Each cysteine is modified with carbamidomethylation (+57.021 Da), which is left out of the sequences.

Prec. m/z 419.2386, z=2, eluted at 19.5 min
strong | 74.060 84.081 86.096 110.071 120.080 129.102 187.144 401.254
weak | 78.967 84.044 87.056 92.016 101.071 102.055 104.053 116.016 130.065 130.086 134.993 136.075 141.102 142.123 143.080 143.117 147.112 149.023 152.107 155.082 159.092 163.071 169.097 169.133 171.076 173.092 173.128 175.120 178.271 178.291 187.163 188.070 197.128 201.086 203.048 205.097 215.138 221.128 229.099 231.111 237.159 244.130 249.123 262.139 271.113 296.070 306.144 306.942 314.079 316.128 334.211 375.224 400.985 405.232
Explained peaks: nothing assigned
Proposed sequence: unidentified
Measured neutral mass: 836.463 Da

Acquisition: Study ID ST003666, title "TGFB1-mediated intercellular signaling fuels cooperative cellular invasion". Taxon: Homo sapiens. Conditions of this sample: material: conditioned medium; strain: leader subpopulation. Protease used: trypsin. Spectra were acquired by HCD fragmentation; the instrument was Thermo Orbitrap Fusion Lumos Tribrid.